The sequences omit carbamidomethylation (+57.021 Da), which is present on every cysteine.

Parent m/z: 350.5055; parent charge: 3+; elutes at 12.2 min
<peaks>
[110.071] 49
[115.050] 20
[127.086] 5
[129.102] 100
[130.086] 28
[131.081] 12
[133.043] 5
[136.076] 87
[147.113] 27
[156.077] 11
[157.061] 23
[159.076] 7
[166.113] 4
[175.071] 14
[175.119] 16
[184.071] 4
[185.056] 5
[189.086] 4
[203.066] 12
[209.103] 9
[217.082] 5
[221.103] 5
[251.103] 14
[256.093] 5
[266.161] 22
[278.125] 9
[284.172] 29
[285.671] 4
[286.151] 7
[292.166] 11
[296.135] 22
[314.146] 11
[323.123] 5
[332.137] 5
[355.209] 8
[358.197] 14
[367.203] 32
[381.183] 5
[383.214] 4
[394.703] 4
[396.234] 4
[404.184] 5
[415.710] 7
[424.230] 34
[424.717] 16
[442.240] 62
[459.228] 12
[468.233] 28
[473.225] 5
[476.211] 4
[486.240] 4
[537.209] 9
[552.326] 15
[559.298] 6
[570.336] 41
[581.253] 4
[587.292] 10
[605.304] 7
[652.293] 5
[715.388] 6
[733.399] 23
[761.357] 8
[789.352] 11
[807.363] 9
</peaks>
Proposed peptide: (carb)-ASDYKSAHK
Reliability: confident
Mods: carbamylation on the N-terminus | Elemental formula: C44H68N14O16 | Precursor mass error: +0.9 ppm | Intensity explained: 77% | Cleavages seen: 8 of 8 | From protein: Myelin basic protein (MBP, P02686) | Protein positions: 265-273 | Neutral mass: 1048.495 Da | Order not fixed by the main ion series: none
Matched peaks: 110.07 imm. H; 115.05 b1; 129.10 y1-H2O; 130.09 y1-NH3; 131.08 int SA-CO; 136.08 imm. Y; 147.11 y1; 159.08 int SA; 175.07 int SD-CO; 184.07 b2-H2O; 185.06 int SD-H2O; 203.07 int SD; 209.10 int AH; 266.16 y2-H2O; 278.13 int SAH-H2O; 284.17 y2; 285.67 y5++; 292.17 int YK; 296.14 int SAH; 355.21 y3; 358.20 y6-H2O++; 367.20 y6++; 415.71 y7-H2O++; 424.23 y4-H2O; 424.72 y7++; 442.24 y4; 459.23 y8-H2O++; 468.23 y8++; 552.33 y5-H2O; 570.34 y5; 715.39 y6-H2O; 733.40 y6

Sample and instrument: The sample derives from Homo sapiens. Experimental condition: clinical group: histologically normal; time: adult; material: spinal cord; extract: basic reversed-phase peptide fractionation; method: basic reversed-phase fractionation, LTQ Orbitrap Elite; fraction: 09. Peptides were generated by digestion with trypsin. The technique used to fragment the peptides was HCD.